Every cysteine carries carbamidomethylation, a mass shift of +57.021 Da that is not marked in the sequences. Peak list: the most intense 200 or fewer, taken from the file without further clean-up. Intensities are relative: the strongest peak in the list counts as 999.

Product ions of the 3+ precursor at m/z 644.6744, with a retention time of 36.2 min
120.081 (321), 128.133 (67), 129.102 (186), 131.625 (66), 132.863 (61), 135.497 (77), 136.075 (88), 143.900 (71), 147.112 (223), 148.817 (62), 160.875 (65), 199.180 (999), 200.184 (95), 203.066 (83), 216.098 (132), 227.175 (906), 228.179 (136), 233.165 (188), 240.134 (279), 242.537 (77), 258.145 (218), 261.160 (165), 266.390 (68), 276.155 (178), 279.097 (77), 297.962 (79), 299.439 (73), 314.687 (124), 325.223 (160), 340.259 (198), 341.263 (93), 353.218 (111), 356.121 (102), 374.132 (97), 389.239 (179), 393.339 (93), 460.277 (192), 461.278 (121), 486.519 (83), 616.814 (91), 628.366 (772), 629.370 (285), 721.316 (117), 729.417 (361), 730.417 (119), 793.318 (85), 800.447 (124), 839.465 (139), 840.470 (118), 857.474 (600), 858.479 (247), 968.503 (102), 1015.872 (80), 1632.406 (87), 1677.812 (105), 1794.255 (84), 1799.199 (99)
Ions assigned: 147.11 [y1], 276.16 [y2], 389.24 [y3], 460.28 [y4], 628.37 [y6], 314.69 [y6^2+], 729.42 [y7], 800.45 [y8], 857.47 [y9], 227.18 [b2], 340.26 [b3], 129.10 [y1-H2O], 258.15 [y2-H2O], 839.47 [y9-H2O], 968.50 [y10-NH3], 199.18 [a2], 203.07 [SD internal], 216.10 [SQ internal], 233.17 [LF-CO internal], 240.13 [PAA internal], 261.16 [LF internal], 353.22 [PAAI internal], 374.13 [SDGN internal], 461.28 [LLFS internal], 120.08 [immonium F], 200.18 [a2 isotope], 228.18 [b2 isotope], 341.26 [b3 isotope], 629.37 [y6 isotope], 730.42 [y7 isotope], 840.47 [y9-H2O isotope], 858.48 [y9 isotope]
Likeliest peptide: LLLFSDGNSQGATPAAIEK (confidence 99%)
Matched intensity: 79%
Backbone bonds with an ion: 10 of 18
Protein match: Collagen alpha-1(VI) chain (COL6A1, P12109)
Protein's organism: Homo sapiens
Neutral mass: 1931.001 Da

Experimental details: The sample is from Homo sapiens. Experimental condition: strain: TC-71; material: extracellular vesicles from cell culture medium; health: Ewing sarcoma; medium: IMDM with 10% vesicle-depleted fetal bovine serum; time: 24 h conditioning; extract: RIPA lysate, tryptic digest. Proteolysis: trypsin. Run on Q Exactive.